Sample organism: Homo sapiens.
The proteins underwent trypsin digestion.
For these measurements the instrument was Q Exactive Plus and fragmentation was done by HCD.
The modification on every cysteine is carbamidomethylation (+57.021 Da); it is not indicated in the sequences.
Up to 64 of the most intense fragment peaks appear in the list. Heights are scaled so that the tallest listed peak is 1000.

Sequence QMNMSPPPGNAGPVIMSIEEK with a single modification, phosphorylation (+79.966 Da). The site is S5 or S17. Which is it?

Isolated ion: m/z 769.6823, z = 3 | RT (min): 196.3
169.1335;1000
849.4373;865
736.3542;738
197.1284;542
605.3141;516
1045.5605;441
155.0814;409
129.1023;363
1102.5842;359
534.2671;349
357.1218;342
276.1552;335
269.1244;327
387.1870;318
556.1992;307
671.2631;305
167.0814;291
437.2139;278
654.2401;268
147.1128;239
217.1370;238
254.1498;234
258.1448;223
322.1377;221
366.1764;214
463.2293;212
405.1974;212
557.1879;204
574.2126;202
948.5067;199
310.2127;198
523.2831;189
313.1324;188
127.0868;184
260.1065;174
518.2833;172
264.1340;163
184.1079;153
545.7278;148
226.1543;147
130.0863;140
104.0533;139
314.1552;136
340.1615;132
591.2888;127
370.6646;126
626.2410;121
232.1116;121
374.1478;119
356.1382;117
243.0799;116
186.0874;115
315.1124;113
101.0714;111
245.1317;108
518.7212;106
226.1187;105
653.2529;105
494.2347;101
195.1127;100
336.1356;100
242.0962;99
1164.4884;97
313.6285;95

The ions y5 at 605.3141, y6 at 736.3542 and y7 at 849.4373 fit S5 and not S17. It sits on S5: QMNMS(ph)PPPGNAGPVIMSIEEK.

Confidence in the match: 0.99
Peak identities: 147.1128 y1 | 276.1552 y2 | 405.1974 y3 | 518.2833 y4 | 605.3141 y5 | 736.3542 y6 | 849.4373 y7 | 948.5067 y8 | 1045.5605 y9 | 523.2831 y9(2+) | 1102.5842 y10 | 260.1065 b2 | 374.1478 b3 | 129.1023 y1-H2O | 130.0863 y1-NH3 | 258.1448 y2-H2O | 387.1870 y3-H2O | 242.0962 b2-H2O | 243.0799 b2-NH3 | 356.1382 b3-H2O | 357.1218 b3-NH3 | 574.2126 b5-H3PO4 | 671.2631 b6-H3PO4 | 1164.4884 b12-H3PO4 | 101.0714 a1 | 232.1116 a2 | 127.0868 internal PG-CO | 155.0814 internal PG | 169.1335 internal PV-CO | 186.0874 internal NA | 195.1127 internal PP | 197.1284 internal PV | 217.1370 internal IM-CO | 226.1187 internal AGP | 245.1317 internal IM | 254.1498 internal GPV | 269.1244 internal PGN | 310.2127 internal PVI | 340.1615 internal PGNA | 366.1764 internal PPGN | 437.2139 internal PPGNA | 463.2293 internal PPPGN | 494.2347 internal PPGNAG | 534.2671 internal PPPGNA | 104.0533 imm(M)